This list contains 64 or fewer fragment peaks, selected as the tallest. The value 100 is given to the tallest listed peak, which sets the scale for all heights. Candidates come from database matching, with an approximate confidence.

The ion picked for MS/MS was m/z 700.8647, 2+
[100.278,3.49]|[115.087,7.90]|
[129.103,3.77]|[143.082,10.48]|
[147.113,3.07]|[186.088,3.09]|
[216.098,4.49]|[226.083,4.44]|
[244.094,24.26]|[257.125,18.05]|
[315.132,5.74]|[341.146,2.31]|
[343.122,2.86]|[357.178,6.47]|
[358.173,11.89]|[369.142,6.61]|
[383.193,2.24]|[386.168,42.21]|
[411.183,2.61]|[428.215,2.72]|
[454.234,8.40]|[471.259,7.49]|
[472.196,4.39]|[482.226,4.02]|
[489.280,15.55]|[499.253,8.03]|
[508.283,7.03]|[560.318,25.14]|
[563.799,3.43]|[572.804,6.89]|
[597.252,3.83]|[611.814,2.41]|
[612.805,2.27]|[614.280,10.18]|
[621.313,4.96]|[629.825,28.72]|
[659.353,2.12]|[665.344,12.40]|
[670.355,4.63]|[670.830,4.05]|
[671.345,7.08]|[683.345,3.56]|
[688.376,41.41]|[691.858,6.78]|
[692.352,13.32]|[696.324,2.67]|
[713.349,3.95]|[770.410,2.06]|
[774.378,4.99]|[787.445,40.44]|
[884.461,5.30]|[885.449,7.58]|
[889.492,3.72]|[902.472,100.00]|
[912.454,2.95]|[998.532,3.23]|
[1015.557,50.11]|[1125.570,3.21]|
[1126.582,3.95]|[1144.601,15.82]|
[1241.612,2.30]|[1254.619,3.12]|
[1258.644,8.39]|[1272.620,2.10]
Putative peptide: AANEIDVQAGREK - 99%
Elemental formula: C57H97N19O22 | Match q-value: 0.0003 | Measured neutral mass: 1399.715 Da
Fragment matches:
* 115.087 = a2
* 129.103 = y1-H2O
* 143.082 = b2
* 147.113 = y1
* 186.088 = internal AN
* 216.098 = internal NE-CO
* 226.083 = internal NE-H2O
* 244.094 = internal NE
* 257.125 = b3
* 315.132 = internal ANE
* 357.178 = internal NEI
* 358.173 = a4
* 369.142 = b4-NH3
* 386.168 = b4
* 428.215 = internal ANEI
* 471.259 = a5
* 482.226 = b5-NH3
* 489.280 = y4
* 499.253 = b5
* 508.283 = y9(2+)
* 560.318 = y5
* 563.799 = y10-H2O(2+)
* 572.804 = y10(2+)
* 597.252 = b6-NH3
* 614.280 = b6
* 621.313 = y11-NH3(2+)
* 629.825 = y11(2+)
* 665.344 = y12(2+)
* 671.345 = y6-NH3
* 688.376 = y6
* 691.858 = prec-H2O(2+)
* 692.352 = prec-NH3(2+)
* 696.324 = b7-NH3
* 713.349 = b7
* 787.445 = y7
* 884.461 = y8-H2O
* 885.449 = y8-NH3
* 902.472 = y8
* 912.454 = b9
* 998.532 = y9-NH3
* 1015.557 = y9
* 1125.570 = b11
* 1126.582 = y10-H2O
* 1144.601 = y10
* 1241.612 = y11-NH3
* 1254.619 = b12
* 1258.644 = y11

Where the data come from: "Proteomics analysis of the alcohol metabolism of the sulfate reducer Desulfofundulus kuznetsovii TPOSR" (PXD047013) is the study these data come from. Biological source: Desulfofundulus sp. TPOSR. The sample: strain: TPOSR (DSM 110707); genome: GCF_011393055.1; material: cells; treatment: lactate (20 mM) as electron donor; time: mid-exponential phase. Proteolysis was carried out with trypsin. How were the spectra acquired? On Orbitrap Exploris 480, using HCD.